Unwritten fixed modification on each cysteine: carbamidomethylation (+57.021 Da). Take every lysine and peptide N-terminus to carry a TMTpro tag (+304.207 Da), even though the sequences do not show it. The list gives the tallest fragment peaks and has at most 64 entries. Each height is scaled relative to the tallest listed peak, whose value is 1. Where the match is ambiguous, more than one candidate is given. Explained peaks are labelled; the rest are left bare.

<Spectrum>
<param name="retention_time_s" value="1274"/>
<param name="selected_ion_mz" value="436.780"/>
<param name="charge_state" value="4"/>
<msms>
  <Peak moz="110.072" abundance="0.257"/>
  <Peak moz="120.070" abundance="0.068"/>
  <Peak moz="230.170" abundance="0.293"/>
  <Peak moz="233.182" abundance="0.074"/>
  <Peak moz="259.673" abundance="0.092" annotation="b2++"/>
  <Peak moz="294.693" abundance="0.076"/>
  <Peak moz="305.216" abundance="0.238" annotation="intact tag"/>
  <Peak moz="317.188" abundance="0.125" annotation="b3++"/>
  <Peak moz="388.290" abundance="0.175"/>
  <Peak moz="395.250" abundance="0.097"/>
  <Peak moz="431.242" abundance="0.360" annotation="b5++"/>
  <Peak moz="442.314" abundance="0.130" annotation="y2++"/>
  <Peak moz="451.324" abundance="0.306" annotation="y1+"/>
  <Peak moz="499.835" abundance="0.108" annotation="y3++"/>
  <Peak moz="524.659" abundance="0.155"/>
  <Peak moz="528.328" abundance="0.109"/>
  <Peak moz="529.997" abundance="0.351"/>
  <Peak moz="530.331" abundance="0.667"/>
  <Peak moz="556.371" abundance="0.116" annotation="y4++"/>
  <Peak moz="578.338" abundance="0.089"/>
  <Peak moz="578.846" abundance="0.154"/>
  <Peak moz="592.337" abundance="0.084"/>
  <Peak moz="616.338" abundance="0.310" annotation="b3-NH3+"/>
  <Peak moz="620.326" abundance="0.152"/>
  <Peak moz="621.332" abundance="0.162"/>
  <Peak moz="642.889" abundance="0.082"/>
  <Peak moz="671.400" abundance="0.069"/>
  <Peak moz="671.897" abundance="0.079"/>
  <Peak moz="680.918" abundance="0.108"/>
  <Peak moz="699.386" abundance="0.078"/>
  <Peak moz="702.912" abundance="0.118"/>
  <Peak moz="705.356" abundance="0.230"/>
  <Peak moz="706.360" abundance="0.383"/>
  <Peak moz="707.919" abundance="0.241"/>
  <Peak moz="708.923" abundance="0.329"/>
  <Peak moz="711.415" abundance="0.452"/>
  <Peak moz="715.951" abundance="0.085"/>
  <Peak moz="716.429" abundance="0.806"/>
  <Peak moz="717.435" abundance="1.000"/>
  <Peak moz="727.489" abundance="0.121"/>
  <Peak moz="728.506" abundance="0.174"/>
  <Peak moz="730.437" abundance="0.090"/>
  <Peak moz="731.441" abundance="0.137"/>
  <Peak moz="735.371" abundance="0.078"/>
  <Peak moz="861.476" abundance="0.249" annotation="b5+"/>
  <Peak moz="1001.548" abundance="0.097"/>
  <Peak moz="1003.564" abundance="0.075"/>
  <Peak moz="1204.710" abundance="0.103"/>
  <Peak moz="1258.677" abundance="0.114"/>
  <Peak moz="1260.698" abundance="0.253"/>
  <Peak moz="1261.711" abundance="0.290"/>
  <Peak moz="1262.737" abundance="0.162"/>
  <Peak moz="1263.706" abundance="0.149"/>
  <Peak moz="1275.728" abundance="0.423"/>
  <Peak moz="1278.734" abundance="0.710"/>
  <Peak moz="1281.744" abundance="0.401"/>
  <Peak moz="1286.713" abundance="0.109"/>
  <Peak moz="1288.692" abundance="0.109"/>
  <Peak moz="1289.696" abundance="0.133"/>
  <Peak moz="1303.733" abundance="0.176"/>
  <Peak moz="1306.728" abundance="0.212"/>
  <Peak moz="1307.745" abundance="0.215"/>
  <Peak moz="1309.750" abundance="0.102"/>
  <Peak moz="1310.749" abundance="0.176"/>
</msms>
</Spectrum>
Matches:
1) GRDLDKK: fairly high, 90%
Molecular formula: C58[13C]21H137N15[15N]6O21
Theoretical neutral mass: 1743.0825 Da
Intensity explained: 15%
Bond coverage: 5 of 6
From protein: Microtubule-associated protein 1A (Map1a, Q9QYR6)
Taxon: Mus musculus
Measured neutral mass: 1743.091 Da

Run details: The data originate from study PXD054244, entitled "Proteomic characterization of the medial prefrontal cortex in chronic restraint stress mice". Taxonomy: Mus musculus. Proteins were digested with trypsin. Which instrument? Orbitrap Fusion Lumos.